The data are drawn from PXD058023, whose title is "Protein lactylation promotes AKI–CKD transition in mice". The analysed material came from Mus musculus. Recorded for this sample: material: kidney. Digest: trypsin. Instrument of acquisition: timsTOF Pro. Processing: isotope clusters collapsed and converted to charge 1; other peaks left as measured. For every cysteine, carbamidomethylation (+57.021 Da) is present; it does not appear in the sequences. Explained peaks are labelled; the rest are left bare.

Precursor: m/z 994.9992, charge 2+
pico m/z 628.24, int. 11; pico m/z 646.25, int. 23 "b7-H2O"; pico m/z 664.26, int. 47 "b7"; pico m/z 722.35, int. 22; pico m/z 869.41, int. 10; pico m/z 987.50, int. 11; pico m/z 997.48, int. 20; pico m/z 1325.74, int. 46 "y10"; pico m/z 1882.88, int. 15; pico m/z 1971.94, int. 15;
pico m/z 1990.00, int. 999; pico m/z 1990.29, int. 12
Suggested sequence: GM[Oxidation]GDSTVPEQQK[hydroxyisobutyryl]VELLR
Reliability: doubtful, 30%
Precursor neutral mass: 1987.984 Da